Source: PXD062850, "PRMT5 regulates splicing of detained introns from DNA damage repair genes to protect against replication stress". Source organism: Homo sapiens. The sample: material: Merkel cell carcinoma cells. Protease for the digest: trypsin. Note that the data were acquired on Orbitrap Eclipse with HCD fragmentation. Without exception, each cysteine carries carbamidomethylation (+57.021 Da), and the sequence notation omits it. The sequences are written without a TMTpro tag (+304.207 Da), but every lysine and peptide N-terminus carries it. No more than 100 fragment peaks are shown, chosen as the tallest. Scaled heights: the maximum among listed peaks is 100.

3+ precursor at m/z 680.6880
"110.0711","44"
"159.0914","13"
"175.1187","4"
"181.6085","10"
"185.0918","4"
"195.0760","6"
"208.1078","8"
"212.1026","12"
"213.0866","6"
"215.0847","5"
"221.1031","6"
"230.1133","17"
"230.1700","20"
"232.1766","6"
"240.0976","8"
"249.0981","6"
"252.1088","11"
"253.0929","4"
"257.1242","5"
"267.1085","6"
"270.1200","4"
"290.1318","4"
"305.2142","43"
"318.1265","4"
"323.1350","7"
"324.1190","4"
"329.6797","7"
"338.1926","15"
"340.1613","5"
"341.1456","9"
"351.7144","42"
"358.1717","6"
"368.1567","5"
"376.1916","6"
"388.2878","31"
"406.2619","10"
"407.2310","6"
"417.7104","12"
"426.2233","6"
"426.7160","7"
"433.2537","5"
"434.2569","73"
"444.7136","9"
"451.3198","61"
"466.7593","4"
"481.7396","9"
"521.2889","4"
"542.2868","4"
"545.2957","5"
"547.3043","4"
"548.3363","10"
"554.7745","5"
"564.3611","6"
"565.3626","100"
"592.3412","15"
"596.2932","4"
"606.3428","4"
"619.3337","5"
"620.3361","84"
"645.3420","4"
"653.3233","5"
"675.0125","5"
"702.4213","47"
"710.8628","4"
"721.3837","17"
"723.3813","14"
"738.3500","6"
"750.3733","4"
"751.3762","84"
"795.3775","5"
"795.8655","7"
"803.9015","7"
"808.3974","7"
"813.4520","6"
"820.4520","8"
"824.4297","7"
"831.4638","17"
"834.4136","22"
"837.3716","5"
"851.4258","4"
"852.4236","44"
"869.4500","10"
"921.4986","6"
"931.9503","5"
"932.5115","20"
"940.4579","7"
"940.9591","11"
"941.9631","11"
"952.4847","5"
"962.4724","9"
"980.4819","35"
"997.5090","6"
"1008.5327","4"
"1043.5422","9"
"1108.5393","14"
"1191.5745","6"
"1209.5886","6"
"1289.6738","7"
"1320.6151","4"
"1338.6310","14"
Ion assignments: y(1) +K 451.3198; y(2) +N 565.3626; y(3) +H 702.4213; y(3)++ 351.7144; y(4) +E 831.4638; y(5) +T 932.5115; y(5)++ 466.7593; y(8) +TQQ 1289.6738; y(8)++ 645.3420; y(9)++ +M 710.8628; y(10)++ +W 803.9015; b(1) +E 434.2569; b(2) +W 620.3361; b(3) +M 751.3762; b(4) +T 852.4236; b(5) +Q 980.4819; b(6) +Q 1108.5393; b(7) +T 1209.5886; b(8) +E 1338.6310; b(9)++ +H 738.3500; b(10)++ +N 795.3775; y(2)-NH3 548.3363; y(4)-H2O 813.4520; y(4)-H2O++ 407.2310; y(6)-NH3 1043.5422; b(4)-H2O 834.4136; b(5)-H2O 962.4724; b(7)-H2O 1191.5745; b(8)-H2O 1320.6151; a(1) 406.2619; a(2) 592.3412; a(3) 723.3813; a(4) 824.4297; a(5) 952.4847; precursor-NH3+++ 675.0125; internal TQ-H2O 212.1026; internal TQ 230.1133; internal EH-H2O 249.0981; internal HN 252.1088; internal QQ 257.1242; internal EH 267.1085; internal WM-CO 290.1318; internal WM 318.1265; internal TQQ-H2O 340.1613; internal TQQ 358.1717; internal TEH 368.1567; imm(H) 110.0711; imm(W) 159.0914; whole tag 305.2142
What it could be:
1. EWMTQQTEHNK	0.99
Calculated monoisotopic mass: 2039.0392 Da | Error: +1.5 ppm | Matched intensity: 73% | Bonds covered: 10 of 10 | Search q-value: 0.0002 | Source protein: ATP-dependent RNA helicase SUPV3L1, mitochondrial (SUPV3L1, Q8IYB8) | Organism: Homo sapiens | Observed mass: 2039.042 Da | Residues the ladder does not order: none